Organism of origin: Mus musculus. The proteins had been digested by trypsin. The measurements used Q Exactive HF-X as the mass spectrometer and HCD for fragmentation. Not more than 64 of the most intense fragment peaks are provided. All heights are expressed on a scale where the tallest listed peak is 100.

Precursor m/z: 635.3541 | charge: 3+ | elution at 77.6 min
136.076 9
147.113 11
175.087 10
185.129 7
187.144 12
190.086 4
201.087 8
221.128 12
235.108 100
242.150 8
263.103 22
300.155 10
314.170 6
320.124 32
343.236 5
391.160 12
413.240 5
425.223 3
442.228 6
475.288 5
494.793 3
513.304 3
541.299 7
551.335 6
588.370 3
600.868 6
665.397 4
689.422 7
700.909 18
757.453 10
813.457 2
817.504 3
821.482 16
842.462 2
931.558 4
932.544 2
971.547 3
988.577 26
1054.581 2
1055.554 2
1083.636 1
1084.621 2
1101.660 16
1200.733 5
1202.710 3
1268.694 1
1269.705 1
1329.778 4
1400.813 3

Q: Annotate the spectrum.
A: 147.113 is y1, 185.129 is int(AI), 201.087 is int(AE), 235.108 is a2, 242.150 is int(GAI), 263.103 is b2, 300.155 is int(AEV), 314.170 is int(IAE), 320.124 is b3, 343.236 is int(KTL), 391.160 is b4, 413.240 is int(IAEV), 475.288 is y4, 494.793 is y9 2+, 551.335 is y10 2+, 588.370 is y5, 600.868 is y11 2+, 665.397 is y12 2+, 689.422 is y6, 700.909 is y13 2+, 757.453 is y14 2+, 821.482 is y16 2+, 931.558 is y8, 971.547 is y9-NH3, 988.577 is y9, 1101.660 is y10, 1200.733 is y11, 1329.778 is y12, 1400.813 is y13

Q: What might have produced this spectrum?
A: DFGAIAEVIGNKTLTQVK (high)

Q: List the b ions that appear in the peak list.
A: b2, b3 and b4.